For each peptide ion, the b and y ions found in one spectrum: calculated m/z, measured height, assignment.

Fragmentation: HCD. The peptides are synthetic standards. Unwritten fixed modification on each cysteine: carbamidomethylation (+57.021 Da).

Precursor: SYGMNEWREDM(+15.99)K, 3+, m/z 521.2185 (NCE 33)
147.113	170	y1
251.103	220	b2
294.148	480	y2
308.124	90	b3
409.175	30	y3
440.703	60	y6²⁺
505.224	20	y7²⁺
538.218	20	y4
562.245	230	y8²⁺
627.766	110	y9²⁺
656.276	999	y10²⁺
694.319	60	y5
737.808	50	y11²⁺
880.398	130	y6
1009.441	70	y7
1123.484	100	y8

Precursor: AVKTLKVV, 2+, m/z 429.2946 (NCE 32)
118.086	549	y1
171.113	529	b2
217.155	529	y2
299.208	250	b3
344.242	759	y6²⁺
345.250	529	y3
370.755	440	b7²⁺
393.776	170	y7²⁺
400.255	430	b4
458.334	210	y4
513.340	509	b5
559.381	509	y5
641.434	340	b6
687.476	999	y6
740.503	140	b7
786.545	30	y7

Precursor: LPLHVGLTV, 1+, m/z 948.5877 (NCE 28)
211.144	40	b2
461.287	689	b4
488.308	50	y5
560.355	999	b5
617.377	430	b6
625.367	689	y6
730.461	709	b7
738.451	100	y7
831.509	310	b8
835.504	200	y8

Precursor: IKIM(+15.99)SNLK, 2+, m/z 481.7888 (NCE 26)
147.113	75	y1
242.186	245	b2
260.197	19	y2
355.270	75	b3
361.199	19	y6²⁺
425.247	679	y7²⁺
461.272	75	y4
608.307	189	y5
703.381	57	b6
721.391	999	y6
816.465	57	b7
849.486	94	y7

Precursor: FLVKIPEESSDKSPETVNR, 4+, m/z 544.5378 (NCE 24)
245.143	20	y4²⁺
261.160	370	b2
289.162	40	y2
349.734	20	b6²⁺
358.190	100	y6²⁺
360.228	30	b3
388.230	40	y3
401.706	40	y7²⁺
407.202	20	y11³⁺
414.255	50	b7²⁺
465.754	30	y8²⁺
478.776	40	b8²⁺
488.323	20	b4
489.278	100	y4
522.292	10	b9²⁺
523.267	40	y9²⁺
525.581	100	y14³⁺
562.958	10	b15³⁺
563.276	30	y15³⁺
566.783	130	y10²⁺
601.407	80	b5
605.974	150	y16³⁺
610.299	320	y11²⁺
618.321	20	y5
638.997	999	y17³⁺
674.821	170	y12²⁺
676.692	220	y18³⁺
715.373	80	y6
730.885	20	b13²⁺
739.342	30	y13²⁺
787.868	370	y14²⁺
802.405	40	y7
827.503	40	b7
843.933	20	b15²⁺
844.410	140	y15²⁺
908.458	20	y16²⁺
956.545	20	b8

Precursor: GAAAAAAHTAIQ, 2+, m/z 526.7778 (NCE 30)
129.066	170	b2
147.076	999	y1
200.103	450	b3
260.160	150	y2
271.140	230	b4
342.177	120	b5
361.683	20	b9²⁺
391.711	10	y8²⁺
413.214	50	b6
427.230	20	y9²⁺
432.245	20	y4
453.743	10	b11²⁺
484.251	20	b7
569.304	70	y5
621.310	70	b8
640.341	100	y6
711.378	190	y7
722.358	80	b9
782.416	300	y8
793.395	330	b10
853.453	170	y9
906.479	360	b11
924.490	60	y10

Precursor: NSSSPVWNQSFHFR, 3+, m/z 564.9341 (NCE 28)
175.119	100	y1
202.082	350	b2
289.114	30	b3
303.661	10	y4²⁺
322.187	120	y2
347.177	30	y5²⁺
376.146	20	b4
411.206	10	y6²⁺
459.246	110	y3
468.228	60	y7²⁺
561.267	340	y8²⁺
606.315	100	y4
610.802	110	y9²⁺
659.328	999	y10²⁺
693.347	240	y5
702.844	320	y11²⁺
746.360	250	y12²⁺
789.876	100	y13²⁺
821.405	120	y6
935.448	280	y7
1121.528	260	y8
1220.596	40	y9
1317.649	30	y10

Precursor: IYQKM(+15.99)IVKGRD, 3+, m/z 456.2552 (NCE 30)
134.045	60	y1
277.155	130	b2
290.146	70	y2
347.167	180	y3
417.729	100	y7²⁺
475.262	330	y4
481.776	390	y8²⁺
545.805	370	y9²⁺
574.331	160	y5
627.337	999	y10²⁺
687.415	140	y6
834.450	140	y7